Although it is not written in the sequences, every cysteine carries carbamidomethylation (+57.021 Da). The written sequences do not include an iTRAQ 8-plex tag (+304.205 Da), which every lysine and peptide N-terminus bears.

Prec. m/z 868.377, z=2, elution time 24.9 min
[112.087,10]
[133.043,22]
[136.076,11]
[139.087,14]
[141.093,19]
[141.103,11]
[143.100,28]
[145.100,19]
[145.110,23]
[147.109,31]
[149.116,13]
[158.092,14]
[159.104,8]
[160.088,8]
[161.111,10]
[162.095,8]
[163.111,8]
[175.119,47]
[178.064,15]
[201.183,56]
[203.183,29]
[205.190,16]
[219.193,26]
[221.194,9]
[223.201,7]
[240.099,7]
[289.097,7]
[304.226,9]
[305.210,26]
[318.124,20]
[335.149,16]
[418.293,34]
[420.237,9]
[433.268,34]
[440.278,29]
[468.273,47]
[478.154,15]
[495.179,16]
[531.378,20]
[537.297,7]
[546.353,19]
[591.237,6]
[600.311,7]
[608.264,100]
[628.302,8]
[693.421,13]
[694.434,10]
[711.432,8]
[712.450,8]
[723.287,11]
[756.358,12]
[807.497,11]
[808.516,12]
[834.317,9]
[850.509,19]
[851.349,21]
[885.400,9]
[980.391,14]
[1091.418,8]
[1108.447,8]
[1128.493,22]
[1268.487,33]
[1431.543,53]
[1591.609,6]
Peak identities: 175.12 -> y1 +R, 335.15 -> y2 +C, 495.18 -> y3 +C, 608.26 -> y4 +L, 723.29 -> y5 +D, 851.35 -> y6 +Q, 980.39 -> y7 +E, 1108.45 -> y8 +Q, 1268.49 -> y9 +C, 468.27 -> b1 +Y, 628.30 -> b2 +C, 756.36 -> b3 +Q, 885.40 -> b4 +E, 1128.49 -> b6 +QD, 158.09 -> y1-NH3, 318.12 -> y2-NH3, 478.15 -> y3-NH3, 591.24 -> y4-NH3, 834.32 -> y6-NH3, 1091.42 -> y8-NH3, 440.28 -> a1, 600.31 -> a2, 289.10 -> internal CQ, 112.09 -> imm(R-NH3), 133.04 -> imm(C(cam)), 136.08 -> imm(Y), 305.21 -> intact tag
Top hit: YCQEQDLCCR
Match confidence: 99%
Runners-up: none in contention
Modified residues: only the fixed ones | Monoisotopic mass: 1734.7431 Da | Bond coverage: 9 of 9 | Protein: Tubulointerstitial nephritis antigen-like (TINAGL1, Q9GZM7) | Protein's organism: Homo sapiens | Neutral mass: 1734.739 Da

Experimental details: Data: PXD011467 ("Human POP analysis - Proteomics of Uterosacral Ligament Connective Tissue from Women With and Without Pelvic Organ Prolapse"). The biological source of the sample is Homo sapiens. Sample conditions: material: uterosacral ligament connective tissue. Enzyme used for proteolysis: trypsin. The peptides were measured on Q Exactive.